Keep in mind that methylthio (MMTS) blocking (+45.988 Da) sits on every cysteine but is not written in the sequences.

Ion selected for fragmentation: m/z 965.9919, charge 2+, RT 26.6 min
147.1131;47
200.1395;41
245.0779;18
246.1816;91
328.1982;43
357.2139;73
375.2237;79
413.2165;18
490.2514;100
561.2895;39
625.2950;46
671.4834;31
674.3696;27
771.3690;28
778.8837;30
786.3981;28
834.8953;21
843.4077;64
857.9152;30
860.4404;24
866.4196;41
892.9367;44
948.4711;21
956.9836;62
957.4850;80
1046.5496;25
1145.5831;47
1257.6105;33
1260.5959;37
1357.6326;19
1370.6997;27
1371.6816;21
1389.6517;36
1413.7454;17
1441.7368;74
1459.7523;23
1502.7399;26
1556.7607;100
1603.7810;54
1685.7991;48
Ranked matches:
- AKQTLEN[+0.9840]ERGELAN[+0.9840]EVK | very strong
Error: +2.5 ppm
Backbone bonds with an ion: 13 of 16
Protein match: Myosin-9 (Myh9, Q8VDD5)
Position in protein: 1218-1234
Taxon: Mus musculus
Residues the ladder does not order: A1-K2, E8-R9, G10-E11
Assignments:
147.1131;47 (y_1)
200.1395;41 (b_2)
245.0779;18 (internal-EN[+0.9840])
246.1816;91 (y_2)
328.1982;43 (b_3)
357.2139;73 (y_3-18)
375.2237;79 (y_3)
413.2165;18 (?)
490.2514;100 (y_4)
561.2895;39 (y_5)
625.2950;46 (?)
671.4834;31 (?)
674.3696;27 (y_6)
771.3690;28 (?)
778.8837;30 (b_14^2+)
786.3981;28 (b_7)
834.8953;21 (b_15-17^2+)
843.4077;64 (b_15^2+)
857.9152;30 (y_15-17^2+)
860.4404;24 (y_8)
866.4196;41 (y_15^2+)
892.9367;44 (b_16^2+)
948.4711;21 (?)
956.9836;62 (prec-18^2+)
957.4850;80 (prec-17^2+)
1046.5496;25 (?)
1145.5831;47 (y_10)
1257.6105;33 (b_11)
1260.5959;37 (y_11)
1357.6326;19 (?)
1370.6997;27 (b_12)
1371.6816;21 (?)
1389.6517;36 (y_12)
1413.7454;17 (?)
1441.7368;74 (b_13)
1459.7523;23 (?)
1502.7399;26 (y_13)
1556.7607;100 (b_14)
1603.7810;54 (y_14)
1685.7991;48 (b_15)

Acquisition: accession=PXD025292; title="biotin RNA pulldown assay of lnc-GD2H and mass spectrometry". The sample was prepared from Mus musculus. Conditions of this sample: strain: C2C12; material: myoblast cell protein extract; treatment: biotinylated lnc-GD2H RNA pulldown; extract: streptavidin RNA pulldown, excised gel band. Proteolysis was carried out with trypsin. The mass spectrometer was Q Exactive.